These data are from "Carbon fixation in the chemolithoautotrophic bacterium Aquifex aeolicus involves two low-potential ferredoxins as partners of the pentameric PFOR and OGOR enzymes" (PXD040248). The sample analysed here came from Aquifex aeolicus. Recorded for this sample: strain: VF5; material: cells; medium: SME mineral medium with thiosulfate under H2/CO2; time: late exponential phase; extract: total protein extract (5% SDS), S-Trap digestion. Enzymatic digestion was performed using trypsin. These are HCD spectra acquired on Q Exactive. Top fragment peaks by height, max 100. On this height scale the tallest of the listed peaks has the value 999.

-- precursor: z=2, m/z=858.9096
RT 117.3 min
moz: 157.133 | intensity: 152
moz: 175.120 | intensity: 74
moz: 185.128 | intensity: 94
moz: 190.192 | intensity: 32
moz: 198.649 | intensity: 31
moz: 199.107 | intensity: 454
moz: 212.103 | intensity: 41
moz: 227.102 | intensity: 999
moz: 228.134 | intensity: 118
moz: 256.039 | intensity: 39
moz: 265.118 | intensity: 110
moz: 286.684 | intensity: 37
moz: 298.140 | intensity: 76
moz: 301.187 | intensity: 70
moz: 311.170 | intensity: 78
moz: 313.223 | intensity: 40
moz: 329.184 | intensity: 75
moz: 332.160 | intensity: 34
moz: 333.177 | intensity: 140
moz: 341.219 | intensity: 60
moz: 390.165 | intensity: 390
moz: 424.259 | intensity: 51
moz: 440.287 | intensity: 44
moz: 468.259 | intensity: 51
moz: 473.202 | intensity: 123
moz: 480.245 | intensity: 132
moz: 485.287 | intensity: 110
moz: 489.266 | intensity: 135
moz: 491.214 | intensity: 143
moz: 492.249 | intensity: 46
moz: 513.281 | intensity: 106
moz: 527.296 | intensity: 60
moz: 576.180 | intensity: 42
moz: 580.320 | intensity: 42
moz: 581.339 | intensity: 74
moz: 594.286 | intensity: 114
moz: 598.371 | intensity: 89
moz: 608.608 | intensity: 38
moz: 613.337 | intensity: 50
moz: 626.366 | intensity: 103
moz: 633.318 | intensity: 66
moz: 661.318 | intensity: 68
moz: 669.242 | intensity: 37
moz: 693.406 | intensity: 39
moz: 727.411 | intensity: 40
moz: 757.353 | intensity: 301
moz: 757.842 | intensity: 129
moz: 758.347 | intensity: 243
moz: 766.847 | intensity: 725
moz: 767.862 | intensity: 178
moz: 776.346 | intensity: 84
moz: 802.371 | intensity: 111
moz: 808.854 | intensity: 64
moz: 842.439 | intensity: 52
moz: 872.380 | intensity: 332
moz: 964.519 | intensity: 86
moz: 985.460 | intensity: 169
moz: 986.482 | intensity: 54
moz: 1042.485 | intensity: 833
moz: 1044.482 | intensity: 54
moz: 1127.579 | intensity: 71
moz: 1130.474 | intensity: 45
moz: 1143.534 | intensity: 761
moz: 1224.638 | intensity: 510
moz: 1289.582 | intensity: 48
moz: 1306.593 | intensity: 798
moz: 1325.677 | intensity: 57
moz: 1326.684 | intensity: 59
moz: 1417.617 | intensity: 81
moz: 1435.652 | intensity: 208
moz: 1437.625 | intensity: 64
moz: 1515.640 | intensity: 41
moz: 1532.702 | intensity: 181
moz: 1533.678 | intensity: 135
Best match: IAPEYTGLDYNFGEK (prob. 0.99)
PTMs: none
Error: +0.2 ppm
Explained intensity: 69%
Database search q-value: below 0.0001
Source protein: Probable DNA ligase (lig, O67398)
Protein positions: 49-63
Taxon: Aquifex aeolicus
Observed mass: 1715.805 Da
Order taken from the database: G13-K15
Fragment annotation:
- 157.13: a2
- 185.13: b2
- 199.11: PE-28 internal
- 227.10: PE internal
- 265.12: YT internal
- 298.14: APE internal
- 333.18: y3
- 390.17: PEY internal
- 480.25: y4
- 491.21: PEYT internal
- 594.29: y5
- 661.32: PEYTGL internal
- 757.35: y6
- 757.84: y13-18^2
- 758.35: y13-17^2
- 766.85: y13^2
- 802.37: y14^2
- 872.38: y7
- 985.46: y8
- 1042.49: y9
- 1143.53: y10
- 1289.58: y11-17
- 1306.59: y11
- 1417.62: y12-18
- 1435.65: y12
- 1515.64: y13-17
- 1532.70: y13